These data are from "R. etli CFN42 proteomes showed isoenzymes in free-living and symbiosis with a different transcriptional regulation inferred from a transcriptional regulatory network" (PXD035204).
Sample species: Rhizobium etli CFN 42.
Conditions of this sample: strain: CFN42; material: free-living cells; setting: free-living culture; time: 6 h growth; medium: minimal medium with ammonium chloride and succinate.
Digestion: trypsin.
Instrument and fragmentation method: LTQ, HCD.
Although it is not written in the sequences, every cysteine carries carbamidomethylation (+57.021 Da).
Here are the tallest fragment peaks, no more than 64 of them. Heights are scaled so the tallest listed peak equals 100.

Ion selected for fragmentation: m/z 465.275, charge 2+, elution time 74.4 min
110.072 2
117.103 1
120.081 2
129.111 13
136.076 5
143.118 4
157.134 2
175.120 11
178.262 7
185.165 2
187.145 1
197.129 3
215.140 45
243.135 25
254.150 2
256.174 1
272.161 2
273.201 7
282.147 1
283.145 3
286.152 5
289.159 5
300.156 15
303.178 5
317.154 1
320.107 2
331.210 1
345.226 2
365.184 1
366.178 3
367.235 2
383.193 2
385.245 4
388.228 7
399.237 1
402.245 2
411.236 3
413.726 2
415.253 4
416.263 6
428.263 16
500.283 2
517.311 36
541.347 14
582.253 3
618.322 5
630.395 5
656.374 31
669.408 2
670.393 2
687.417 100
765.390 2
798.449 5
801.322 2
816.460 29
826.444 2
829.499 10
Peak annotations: 175.120: y1 +R, 303.178: y2 +Q, 416.263: y3 +I, 517.311: y4 +T, 630.395: y5 +I, 687.417: y6 +G, 816.460: y7 +E, 243.135: b2 +LE, 300.156: b3 +G, 286.152: y2-NH3, 399.237: y3-NH3, 500.283: y4-NH3, 669.408: y6-H2O, 670.393: y6-NH3, 798.449: y7-H2O, 282.147: b3-H2O, 215.140: a2, 272.161: a3, 385.245: int(GITI)
Interpretation: LEGITIQR
ID confidence: 99%
Cleavages seen: 7 of 7
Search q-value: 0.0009
Protein: Probable processing protease protein (RHE_CH00978, Q2KBJ7)
Species: Rhizobium etli
Measured neutral mass: 928.535 Da
Order not shown by the fragments: none